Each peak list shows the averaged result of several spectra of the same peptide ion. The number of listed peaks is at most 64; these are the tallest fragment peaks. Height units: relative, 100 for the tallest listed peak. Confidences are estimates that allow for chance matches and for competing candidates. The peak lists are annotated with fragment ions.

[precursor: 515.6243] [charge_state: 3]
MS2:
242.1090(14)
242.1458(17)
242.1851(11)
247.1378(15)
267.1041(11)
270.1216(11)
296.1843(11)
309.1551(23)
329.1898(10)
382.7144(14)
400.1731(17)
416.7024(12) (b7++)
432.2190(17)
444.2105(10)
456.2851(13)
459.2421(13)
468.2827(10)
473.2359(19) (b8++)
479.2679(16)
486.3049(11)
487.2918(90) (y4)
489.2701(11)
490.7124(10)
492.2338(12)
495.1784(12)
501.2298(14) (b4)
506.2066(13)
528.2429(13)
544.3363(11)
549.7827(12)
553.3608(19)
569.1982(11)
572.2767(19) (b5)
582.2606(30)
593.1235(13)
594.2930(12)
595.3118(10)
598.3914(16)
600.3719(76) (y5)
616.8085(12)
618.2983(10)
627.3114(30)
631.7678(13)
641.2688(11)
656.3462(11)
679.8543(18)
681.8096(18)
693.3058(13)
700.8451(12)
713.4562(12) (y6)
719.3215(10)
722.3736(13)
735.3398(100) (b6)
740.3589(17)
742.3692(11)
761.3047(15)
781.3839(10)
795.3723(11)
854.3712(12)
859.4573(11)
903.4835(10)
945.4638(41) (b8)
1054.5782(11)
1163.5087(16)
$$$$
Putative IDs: {"VYTHAYPLIALQR": "very high"}
Calculated mass: 1543.8511 Da
Intensity explained: 34%
Order not shown by the fragments: V1-H4, A10-R13

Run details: Sample origin: Zea mays. Method used for fragmentation: CID.